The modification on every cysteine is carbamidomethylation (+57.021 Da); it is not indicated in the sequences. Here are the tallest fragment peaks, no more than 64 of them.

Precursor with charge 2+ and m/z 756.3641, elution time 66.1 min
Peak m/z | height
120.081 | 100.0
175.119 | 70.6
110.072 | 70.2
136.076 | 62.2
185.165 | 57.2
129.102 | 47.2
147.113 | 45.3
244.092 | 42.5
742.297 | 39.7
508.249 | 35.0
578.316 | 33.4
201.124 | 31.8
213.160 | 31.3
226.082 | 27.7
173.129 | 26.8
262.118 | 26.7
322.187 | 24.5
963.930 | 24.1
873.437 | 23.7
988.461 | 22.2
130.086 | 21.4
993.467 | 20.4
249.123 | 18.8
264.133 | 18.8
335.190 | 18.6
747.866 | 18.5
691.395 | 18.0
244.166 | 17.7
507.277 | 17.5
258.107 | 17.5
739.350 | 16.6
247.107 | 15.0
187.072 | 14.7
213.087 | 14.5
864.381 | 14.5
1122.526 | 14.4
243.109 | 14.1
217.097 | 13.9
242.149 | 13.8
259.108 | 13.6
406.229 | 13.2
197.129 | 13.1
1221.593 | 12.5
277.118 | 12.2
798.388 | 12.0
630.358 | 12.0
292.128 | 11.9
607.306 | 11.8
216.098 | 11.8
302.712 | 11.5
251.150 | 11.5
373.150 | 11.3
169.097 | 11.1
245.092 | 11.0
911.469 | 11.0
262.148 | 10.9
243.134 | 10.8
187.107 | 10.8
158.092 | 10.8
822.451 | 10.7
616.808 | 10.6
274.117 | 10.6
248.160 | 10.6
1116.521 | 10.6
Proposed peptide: FNQEGNMIATASTK
How sure: 99%
Could also be: -
Elemental formula: C63H102N18O23S
Theoretical neutral mass: 1510.7086 Da
Mass error: +3.3 ppm
Intensity explained: 27%
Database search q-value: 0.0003
Source protein: Autophagy-related protein 18 (atg-18, O16466)
Position in protein: 196-209
Species: Caenorhabditis elegans
Order not shown by the fragments: F1-N2, Q3-N6
Annotated peaks: {"120.081": "imm F", "129.102": "y1-H2O+", "130.086": "y1-NH3+", "147.113": "y1+", "245.092": "b2-NH3+", "248.160": "y2+", "262.118": "b2+", "335.190": "y3+", "373.150": "b3-NH3+", "406.229": "y4+", "507.277": "y5+", "578.316": "y6+", "616.808": "y12-H2O++", "691.395": "y7+", "822.451": "y8+"}

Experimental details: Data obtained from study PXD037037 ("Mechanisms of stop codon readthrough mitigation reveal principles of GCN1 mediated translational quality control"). The study's record names Caenorhabditis elegans and Homo sapiens. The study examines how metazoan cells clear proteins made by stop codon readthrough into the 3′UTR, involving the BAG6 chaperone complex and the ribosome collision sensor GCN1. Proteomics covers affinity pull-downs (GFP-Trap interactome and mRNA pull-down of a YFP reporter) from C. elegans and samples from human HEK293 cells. Enzyme: trypsin. Acquired on Q Exactive HF with HCD.